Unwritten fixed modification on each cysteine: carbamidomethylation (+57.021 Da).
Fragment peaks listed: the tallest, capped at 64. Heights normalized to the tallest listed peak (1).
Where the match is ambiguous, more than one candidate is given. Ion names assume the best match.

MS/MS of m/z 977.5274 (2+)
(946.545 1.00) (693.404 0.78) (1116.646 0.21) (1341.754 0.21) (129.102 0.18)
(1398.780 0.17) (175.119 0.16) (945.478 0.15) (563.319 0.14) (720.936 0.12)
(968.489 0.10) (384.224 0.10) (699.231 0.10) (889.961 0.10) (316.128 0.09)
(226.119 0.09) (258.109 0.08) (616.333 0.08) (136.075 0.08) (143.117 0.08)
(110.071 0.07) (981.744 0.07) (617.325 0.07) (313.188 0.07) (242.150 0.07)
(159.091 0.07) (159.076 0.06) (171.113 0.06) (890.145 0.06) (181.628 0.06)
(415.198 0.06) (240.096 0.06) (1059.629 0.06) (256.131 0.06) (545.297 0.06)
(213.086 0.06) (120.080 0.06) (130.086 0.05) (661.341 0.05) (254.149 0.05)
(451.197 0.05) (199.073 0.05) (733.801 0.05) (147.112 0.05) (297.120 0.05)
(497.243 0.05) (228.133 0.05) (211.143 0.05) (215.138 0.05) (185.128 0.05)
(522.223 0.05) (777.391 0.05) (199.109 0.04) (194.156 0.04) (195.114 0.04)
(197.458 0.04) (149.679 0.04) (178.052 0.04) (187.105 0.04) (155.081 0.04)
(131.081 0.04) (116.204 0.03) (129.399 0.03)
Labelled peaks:
- y1+ +R, 175.12
- y7+, 693.40
- y10+ +PGV, 946.55
- y11+ +L, 1059.63
- y12+ +G, 1116.65
- y14+ +PQ, 1341.75
- y15+ +G, 1398.78
- b2+ +GI, 171.11
- b3+ +A, 242.15
- a2+, 143.12
- int(GP), 155.08
- int(IA), 185.13
- int(PP), 195.11
- int(LP), 211.14
- int(PQ), 226.12
- int(EQ-H2O), 240.10
- int(PGV), 254.15
- int(EQ), 258.11
Top hit: GIAGEQGPQGLPGVPGPPGLR (90%)
Mods: none
Formula: C86H140N26O26
Intensity explained: 52%
Bond coverage: 9 of 20
Measured neutral mass: 1953.040 Da

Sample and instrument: In terms of species, the sample is from Mus musculus. The sample: material: keratinocytes; genotype: Cre-inducible TurboID-MAP3K1 transgenic. The peptides result from digestion with trypsin. The instrument was Orbitrap Eclipse, and the fragmentation method was HCD.